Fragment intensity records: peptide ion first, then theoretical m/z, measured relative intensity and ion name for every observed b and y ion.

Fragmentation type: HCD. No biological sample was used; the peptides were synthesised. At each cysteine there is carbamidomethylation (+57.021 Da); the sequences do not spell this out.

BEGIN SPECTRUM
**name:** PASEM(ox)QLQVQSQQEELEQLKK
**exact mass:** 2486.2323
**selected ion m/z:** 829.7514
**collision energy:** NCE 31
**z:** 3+
#m/z	int [%]	ion
147.1128	27	y1
169.0972	33	b2
256.1292	17	b3
275.2078	38	y2
385.1718	22	b4
388.2918	25	y3
516.3504	32	y4
532.2072	24	b5
645.3930	40	y5
660.2657	84	b6
680.3594	20	y11^2
744.3887	11	y12^2
758.4771	39	y6
773.3498	79	b7
793.9229	8	y13^2
857.9521	10	y14^2
887.5197	36	y7
901.4084	100	b8
914.4942	6	y15^2
1000.4768	62	b9
1016.5623	67	y8
1144.6208	53	y9
1160.0785	8	y19^2
1195.5970	5	y20^2
1272.6794	18	y10
1359.7114	69	y11
1487.7700	19	y12
1586.8384	12	y13
END SPECTRUM

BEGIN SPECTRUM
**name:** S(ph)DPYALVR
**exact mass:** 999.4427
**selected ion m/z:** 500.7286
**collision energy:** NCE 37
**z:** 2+
#m/z	int [%]	ion
175.1190	35	y1
274.1874	7	y2
359.7159	23	y6^2
387.2714	13	y3
458.3085	56	y4
621.3719	100	y5
718.4246	41	y6
833.4516	1	y7
END SPECTRUM

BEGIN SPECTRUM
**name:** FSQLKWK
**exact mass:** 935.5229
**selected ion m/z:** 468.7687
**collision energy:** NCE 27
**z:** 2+
#m/z	int [%]	ion
147.1128	22	y1
235.1077	35	b2
333.1921	39	y2
351.7185	14	y5^2
363.1663	18	b3
395.2345	75	y6^2
461.2871	31	y3
476.2504	11	b4
574.3712	54	y4
604.3453	4	b5
702.4297	67	y5
789.4617	100	y6
END SPECTRUM

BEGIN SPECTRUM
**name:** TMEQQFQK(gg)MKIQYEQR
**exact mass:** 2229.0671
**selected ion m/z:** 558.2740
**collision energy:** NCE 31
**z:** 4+
#m/z	int [%]	ion
175.1190	9	y1
233.0954	43	b2
303.1775	27	y2
362.1380	5	b3
432.2201	13	y3
482.7642	24	y7^2
489.2575	4	y10^3
490.1966	6	b4
538.2803	13	y11^3
548.2844	41	y8^2
580.9665	4	y12^3
595.2834	42	y4
623.6527	10	y13^3
666.6669	18	y14^3
669.3533	87	y9^2
710.3470	9	y15^3
723.3420	48	y5
733.3826	55	y10^2
806.9169	100	y11^2
836.4261	36	y6
870.9462	61	y12^2
934.9754	16	y13^2
964.5211	13	y7
999.4967	6	y14^2
1095.5615	8	y8
END SPECTRUM